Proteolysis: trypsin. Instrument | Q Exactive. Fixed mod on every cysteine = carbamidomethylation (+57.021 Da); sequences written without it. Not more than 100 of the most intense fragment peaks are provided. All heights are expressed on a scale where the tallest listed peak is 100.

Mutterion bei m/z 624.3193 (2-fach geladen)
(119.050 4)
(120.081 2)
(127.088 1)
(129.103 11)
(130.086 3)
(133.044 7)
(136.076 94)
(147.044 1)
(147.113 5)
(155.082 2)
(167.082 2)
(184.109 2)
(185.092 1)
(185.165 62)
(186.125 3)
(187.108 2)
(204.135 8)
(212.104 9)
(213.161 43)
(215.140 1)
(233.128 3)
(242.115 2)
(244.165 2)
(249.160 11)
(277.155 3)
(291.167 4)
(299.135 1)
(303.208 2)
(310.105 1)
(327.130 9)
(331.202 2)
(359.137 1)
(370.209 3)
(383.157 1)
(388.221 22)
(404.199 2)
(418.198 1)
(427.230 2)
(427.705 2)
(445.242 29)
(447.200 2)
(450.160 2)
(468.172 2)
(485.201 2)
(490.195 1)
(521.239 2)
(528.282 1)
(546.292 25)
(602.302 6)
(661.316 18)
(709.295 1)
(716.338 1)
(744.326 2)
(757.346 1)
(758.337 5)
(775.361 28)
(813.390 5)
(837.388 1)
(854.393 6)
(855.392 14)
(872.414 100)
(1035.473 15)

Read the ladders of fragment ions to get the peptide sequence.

Precursor: m/z 624.3193; charge: 2+; neutral mass: 1246.624 Da.

From a start of water plus a proton (19.018), the y ions read from the C-terminal end:
y1 147.113: +128.095 = K
y2 204.135: +57.022 = G
y3 291.167: +87.032 = S
y4 388.221: +97.054 = P
y5 445.242: +57.021 = G
y6 546.292: +101.050 = T
y7 661.316: +115.024 = D
y8 775.361: +114.045 = N
y9 872.414: +97.053 = P
y10 1035.473: +163.059 = Y
Whole peptide (MH+) minus the last y ion: 212.16 = a gap that could be L/I + V

Together the steps give [212.16]YPNDTGPSGK, with each open stretch written as its mass.

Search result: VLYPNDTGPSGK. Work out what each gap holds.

212.16 Da is VL, whose residues add up to 212.152.
Total: 1246.619 Da calculated, 1246.624 Da from the precursor.

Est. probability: 0.99
Marked peaks: 127.09 is int GP-CO | 129.10 is y1-H2O | 130.09 is y1-NH3 | 136.08 is immonium Y | 147.11 is y1 | 155.08 is int GP | 167.08 is int PS-H2O | 184.11 is int PN-CO | 185.09 is int PS | 185.17 is a2 | 186.13 is y2-H2O | 187.11 is y2-NH3 | 204.14 is y2 | 212.10 is int PN | 213.16 is b2 | 242.12 is int GPS | 249.16 is int LY-CO | 277.16 is int LY | 291.17 is y3 | 299.14 is int GPSG | 327.13 is int PND | 370.21 is y4-H2O | 388.22 is y4 | 427.23 is y5-H2O | 427.71 is y9-H2O++ | 445.24 is y5 | 485.20 is int PNDTG | 490.20 is int YPND | 528.28 is y6-H2O | 546.29 is y6 | 661.32 is y7 | 757.35 is y8-H2O | 758.34 is y8-NH3 | 775.36 is y8 | 855.39 is y9-NH3 | 872.41 is y9 | 1035.47 is y10